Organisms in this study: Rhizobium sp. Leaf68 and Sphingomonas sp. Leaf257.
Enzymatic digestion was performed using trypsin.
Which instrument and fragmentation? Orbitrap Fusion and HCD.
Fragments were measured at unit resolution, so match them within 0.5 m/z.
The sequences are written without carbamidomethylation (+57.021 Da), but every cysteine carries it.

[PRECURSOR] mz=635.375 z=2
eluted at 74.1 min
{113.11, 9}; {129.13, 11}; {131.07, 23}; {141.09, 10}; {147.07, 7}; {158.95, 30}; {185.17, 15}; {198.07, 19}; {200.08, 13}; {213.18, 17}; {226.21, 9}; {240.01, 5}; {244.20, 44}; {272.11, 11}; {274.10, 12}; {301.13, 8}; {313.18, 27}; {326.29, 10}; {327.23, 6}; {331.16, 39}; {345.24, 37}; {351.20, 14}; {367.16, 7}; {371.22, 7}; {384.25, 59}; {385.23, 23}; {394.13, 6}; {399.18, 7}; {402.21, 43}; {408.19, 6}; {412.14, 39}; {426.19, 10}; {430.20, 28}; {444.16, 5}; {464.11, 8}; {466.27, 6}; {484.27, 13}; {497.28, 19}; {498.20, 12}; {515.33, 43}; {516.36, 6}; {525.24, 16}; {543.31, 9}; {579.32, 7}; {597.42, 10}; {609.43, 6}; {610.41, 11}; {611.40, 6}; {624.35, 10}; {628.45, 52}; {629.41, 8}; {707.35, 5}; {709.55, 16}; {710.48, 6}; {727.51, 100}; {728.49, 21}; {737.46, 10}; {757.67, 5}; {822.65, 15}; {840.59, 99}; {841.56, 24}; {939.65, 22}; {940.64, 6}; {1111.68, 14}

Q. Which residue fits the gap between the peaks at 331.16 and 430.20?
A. The gap equals 99.04 and corresponds to valine (V), which has a residue mass of 99.07.

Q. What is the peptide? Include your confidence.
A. GTGDVIVLIGTPK [99%]

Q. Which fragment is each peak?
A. 129.13 = y1-H2O, 131.07 = a2, 141.09 = b2-H2O, 147.07 = y1, 158.95 = b2, 198.07 = b3-H2O, 226.21 = y2-H2O, 244.20 = y2, 313.18 = b4-H2O, 331.16 = b4, 345.24 = y3, 384.25 = y4-H2O, 402.21 = y4, 412.14 = b5-H2O, 430.20 = b5, 497.28 = y5-H2O, 515.33 = y5, 516.36 = y5 M+1, 525.24 = b6-H2O, 543.31 = b6, 610.41 = y6-H2O, 624.35 = b7-H2O, 628.45 = y6, 629.41 = y6 M+1, 709.55 = y7-H2O, 727.51 = y7, 728.49 = y7 M+1, 737.46 = b8-H2O, 822.65 = y8-H2O, 840.59 = y8, 841.56 = y8 M+1, 939.65 = y9, 940.64 = y9 M+1, 1111.68 = y11

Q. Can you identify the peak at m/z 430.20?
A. Ion: b5. m/z: 430.20. Corresponds to the first 5 residues (GTGDV), charge 1+.

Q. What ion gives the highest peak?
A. m/z 727.51 is y7: the last 7 residues (VLIGTPK), charge 1+.

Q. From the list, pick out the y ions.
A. y1, y2, y3, y4, y5, y6, y7, y8, y9 and y11.

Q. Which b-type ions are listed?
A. b2, b4, b5 and b6.